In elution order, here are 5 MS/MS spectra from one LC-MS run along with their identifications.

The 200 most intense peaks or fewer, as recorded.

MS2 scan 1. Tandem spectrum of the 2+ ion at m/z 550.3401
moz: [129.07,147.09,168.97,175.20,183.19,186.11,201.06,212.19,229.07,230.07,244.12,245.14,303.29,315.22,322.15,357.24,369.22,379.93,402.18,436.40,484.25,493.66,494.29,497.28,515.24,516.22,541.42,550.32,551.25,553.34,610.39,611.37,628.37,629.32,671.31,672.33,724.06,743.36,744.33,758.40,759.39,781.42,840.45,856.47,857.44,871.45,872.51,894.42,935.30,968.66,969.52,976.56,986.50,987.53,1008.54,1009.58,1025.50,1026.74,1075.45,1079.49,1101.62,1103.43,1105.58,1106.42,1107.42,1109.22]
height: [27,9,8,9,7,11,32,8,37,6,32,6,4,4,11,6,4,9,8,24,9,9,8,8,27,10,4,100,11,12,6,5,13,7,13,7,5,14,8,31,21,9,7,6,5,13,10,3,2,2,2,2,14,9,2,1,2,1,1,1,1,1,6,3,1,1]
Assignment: IDISSVKIPK
Certainty: very strong
Calculated monoisotopic mass: 1098.6649 Da
Matched intensity: 46%
Protein: 60S ribosomal protein L6 (rpl6.L, A0A1L8I1W4)
Position in protein: 171-180
Annotated peaks: 129.07 (y1-H2O), 147.09 (y1), 201.06 (a2), 229.07 (b2), 244.12 (y2), 357.24 (y3), 379.93 (y7++), 436.40 (y8++), 493.66 (y9++), 516.22 (b5), 541.42 (precursor-H2O++), 671.31 (y6), 672.33 (y6 13C), 743.36 (b7), 744.33 (b7 13C), 758.40 (y7), 856.47 (b8), 871.45 (y8), 968.66 (y9-H2O), 986.50 (y9), 987.53 (y9 13C)

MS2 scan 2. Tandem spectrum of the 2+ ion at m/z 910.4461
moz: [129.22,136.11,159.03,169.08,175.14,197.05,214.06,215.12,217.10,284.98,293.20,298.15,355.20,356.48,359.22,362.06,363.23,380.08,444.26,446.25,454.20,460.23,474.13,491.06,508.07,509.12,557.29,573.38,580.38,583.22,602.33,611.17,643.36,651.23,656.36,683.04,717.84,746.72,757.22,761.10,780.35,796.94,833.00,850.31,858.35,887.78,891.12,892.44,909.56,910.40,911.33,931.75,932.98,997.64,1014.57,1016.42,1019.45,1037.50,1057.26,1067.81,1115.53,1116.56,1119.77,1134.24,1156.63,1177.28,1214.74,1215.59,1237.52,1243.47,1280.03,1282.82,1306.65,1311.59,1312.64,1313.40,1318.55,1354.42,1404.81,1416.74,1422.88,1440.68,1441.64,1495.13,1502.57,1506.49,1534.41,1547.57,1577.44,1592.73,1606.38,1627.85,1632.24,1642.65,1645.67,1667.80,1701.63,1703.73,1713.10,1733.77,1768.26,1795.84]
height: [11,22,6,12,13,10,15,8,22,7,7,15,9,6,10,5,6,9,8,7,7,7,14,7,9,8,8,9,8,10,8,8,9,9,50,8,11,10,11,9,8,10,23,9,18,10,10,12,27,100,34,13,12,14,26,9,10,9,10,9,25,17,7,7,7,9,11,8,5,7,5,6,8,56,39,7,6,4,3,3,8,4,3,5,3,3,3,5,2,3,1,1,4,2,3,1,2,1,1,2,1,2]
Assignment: SEYEPVTGVQQGADAIR
Certainty: very strong
Calculated monoisotopic mass: 1818.8748 Da
Matched intensity: 35%
Protein: Methylthioribose-1-phosphate isomerase (mri1, Q4FZP2)
Position in protein: 25-41
Annotated peaks: 136.11 (Y immonium), 175.14 (y1), 217.10 (b2), 359.22 (y3), 362.06 (b3-H2O), 380.08 (b3), 474.13 (y4), 491.06 (b4-H2O), 508.07 (y10++), 602.33 (y6), 656.36 (y13++), 858.35 (y8), 1014.57 (y10), 1115.53 (y11), 1116.56 (y11 13C), 1214.74 (y12), 1215.59 (y12 13C), 1311.59 (y13), 1312.64 (y13 13C), 1440.68 (y14), 1441.64 (y14 13C), 1627.85 (b16-H2O), 1645.67 (b16)

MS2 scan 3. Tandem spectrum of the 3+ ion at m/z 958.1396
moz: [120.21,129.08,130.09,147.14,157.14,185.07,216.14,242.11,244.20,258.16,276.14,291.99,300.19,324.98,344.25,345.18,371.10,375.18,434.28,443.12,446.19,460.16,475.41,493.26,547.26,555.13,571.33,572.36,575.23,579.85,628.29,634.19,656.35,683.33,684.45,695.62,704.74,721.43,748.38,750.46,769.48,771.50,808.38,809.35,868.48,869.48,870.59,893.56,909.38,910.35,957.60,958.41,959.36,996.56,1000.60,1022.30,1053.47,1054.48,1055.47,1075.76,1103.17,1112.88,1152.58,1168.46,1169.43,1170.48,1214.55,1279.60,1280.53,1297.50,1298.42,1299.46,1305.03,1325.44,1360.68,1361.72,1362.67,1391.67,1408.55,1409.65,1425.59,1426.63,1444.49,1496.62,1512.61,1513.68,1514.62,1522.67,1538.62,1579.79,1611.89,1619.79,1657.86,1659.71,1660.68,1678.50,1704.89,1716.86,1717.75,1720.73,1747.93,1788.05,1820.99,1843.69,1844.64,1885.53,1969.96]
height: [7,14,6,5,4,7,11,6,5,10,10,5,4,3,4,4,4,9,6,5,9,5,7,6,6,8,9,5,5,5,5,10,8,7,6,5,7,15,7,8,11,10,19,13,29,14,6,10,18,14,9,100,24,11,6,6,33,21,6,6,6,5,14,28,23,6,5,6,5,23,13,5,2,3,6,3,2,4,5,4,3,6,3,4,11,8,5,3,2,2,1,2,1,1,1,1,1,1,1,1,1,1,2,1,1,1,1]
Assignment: ALLQDYELGNRCSPGSRGSVLNEHEK
Certainty: strong
Calculated monoisotopic mass: 2871.3934 Da
Matched intensity: 19%
Annotated peaks: 129.08 (y1-H2O), 147.14 (y1), 157.14 (a2), 185.07 (b2), 258.16 (y2-H2O), 276.14 (y2), 656.35 (y5), 769.48 (y6), 868.48 (y7), 869.48 (y7 13C), 1168.46 (y10), 1169.43 (y10 13C), 1496.62 (y14), 1704.89 (b16)

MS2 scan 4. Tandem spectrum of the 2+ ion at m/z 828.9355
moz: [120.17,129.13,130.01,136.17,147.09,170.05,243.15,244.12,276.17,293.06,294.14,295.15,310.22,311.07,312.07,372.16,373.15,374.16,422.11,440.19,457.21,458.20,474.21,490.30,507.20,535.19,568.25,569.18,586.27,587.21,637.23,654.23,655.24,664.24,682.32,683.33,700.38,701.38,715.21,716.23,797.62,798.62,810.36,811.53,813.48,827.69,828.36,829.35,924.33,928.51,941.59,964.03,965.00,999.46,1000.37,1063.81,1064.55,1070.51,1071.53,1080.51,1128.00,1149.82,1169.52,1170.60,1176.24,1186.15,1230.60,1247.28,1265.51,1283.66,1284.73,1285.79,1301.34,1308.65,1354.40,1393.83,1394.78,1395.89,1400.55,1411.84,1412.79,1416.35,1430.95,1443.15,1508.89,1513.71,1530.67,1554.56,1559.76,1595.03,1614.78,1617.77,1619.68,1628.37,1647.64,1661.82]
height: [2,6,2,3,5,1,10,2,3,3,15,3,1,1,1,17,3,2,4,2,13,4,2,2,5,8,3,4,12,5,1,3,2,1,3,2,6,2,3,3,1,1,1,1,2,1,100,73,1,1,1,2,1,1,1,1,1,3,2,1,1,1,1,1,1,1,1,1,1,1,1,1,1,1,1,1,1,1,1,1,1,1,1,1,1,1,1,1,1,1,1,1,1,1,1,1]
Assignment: NMQNVEQLPLTLEK
Certainty: very strong
Calculated monoisotopic mass: 1655.8553 Da
Matched intensity: 26%
Protein: Proteasome subunit beta (psmb1.S, Q7ZYL1)
Position in protein: 183-196
Annotated peaks: 129.13 (y1-H2O), 147.09 (y1), 276.17 (y2), 294.14 (b5++ or y5-NH3++), 372.16 (y3-NH3), 373.15 (y3-NH3 13C), 490.30 (y4), 569.18 (b5-H2O), 586.27 (y5-NH3), 587.21 (b5), 682.32 (y6-H2O), 700.38 (y6), 701.38 (y6 13C), 716.23 (b6), 813.48 (y7), 941.59 (y8), 1070.51 (y9), 1071.53 (y9 13C), 1169.52 (y10), 1170.60 (y10 13C), 1283.66 (y11), 1284.73 (y11 13C), 1394.78 (y12-NH3), 1395.89 (y12-NH3 13C), 1411.84 (y12), 1412.79 (y12 13C)

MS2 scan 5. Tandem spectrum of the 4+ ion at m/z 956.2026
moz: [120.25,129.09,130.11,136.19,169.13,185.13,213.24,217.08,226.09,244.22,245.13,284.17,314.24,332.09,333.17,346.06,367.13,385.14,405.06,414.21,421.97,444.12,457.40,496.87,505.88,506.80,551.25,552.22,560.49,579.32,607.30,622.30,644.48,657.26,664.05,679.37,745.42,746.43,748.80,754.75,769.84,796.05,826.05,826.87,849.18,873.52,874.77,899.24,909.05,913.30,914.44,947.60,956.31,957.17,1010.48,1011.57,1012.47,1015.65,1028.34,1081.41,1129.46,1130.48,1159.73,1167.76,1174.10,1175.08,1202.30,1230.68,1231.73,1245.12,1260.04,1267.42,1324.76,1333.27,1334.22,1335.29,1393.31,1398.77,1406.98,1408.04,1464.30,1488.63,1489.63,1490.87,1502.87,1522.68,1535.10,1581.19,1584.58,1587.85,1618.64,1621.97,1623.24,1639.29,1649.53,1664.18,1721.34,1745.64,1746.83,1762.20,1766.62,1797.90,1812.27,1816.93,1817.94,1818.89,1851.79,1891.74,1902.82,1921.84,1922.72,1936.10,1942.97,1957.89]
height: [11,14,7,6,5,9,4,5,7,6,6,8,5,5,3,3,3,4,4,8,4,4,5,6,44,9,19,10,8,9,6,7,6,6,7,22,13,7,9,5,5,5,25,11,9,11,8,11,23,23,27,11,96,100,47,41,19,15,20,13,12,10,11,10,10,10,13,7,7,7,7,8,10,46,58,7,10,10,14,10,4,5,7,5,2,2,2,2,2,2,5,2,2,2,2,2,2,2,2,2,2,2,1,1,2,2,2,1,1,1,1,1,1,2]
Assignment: GFVVRDAPWTTGSNEKAPDMSSSEDFPSFGAPVAHK
Certainty: very strong
Calculated monoisotopic mass: 3820.7791 Da
Matched intensity: 38%
Protein: Vigilin (hdlbp.S, A0A1L8G4G8)
Position in protein: 1222-1257
Annotated peaks: 120.25 (F immonium), 129.09 (y1-H2O), 284.17 (y2), 385.14 (b4-H2O), 421.97 (b8++), 457.40 (y9++), 505.88 (y10++), 551.25 (y5), 579.32 (y11++), 622.30 (y6), 644.48 (b12++), 657.26 (b6-NH3), 679.37 (y7), 745.42 (b7), 746.43 (b7 13C), 826.05 (y8), 826.87 (y8 13C), 873.52 (b16++), 909.05 (b17++), 913.30 (y9), 1010.48 (y10), 1028.34 (b9), 1129.46 (b10), 1130.48 (b10 13C), 1167.76 (y22++ or b22++), 1230.68 (b11), 1333.27 (b25++), 1406.98 (b26++), 1489.63 (b28-H2O++), 1623.24 (y31-H2O++), 1745.64 (b16), 1746.83 (b16 13C), 1816.93 (b17), 1891.74 (y18-NH3)

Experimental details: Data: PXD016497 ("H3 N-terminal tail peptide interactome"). The sample under study is from Xenopus laevis. Recorded for this sample: material: egg extract; extract: biotinylated H3.3 N-terminal tail peptide pull-down, streptavidin beads. The protein sample was treated with trypsin for digestion. Instrument: Orbitrap Fusion (fragmentation by HCD). Fragments were measured at unit resolution, so match them within 0.5 m/z.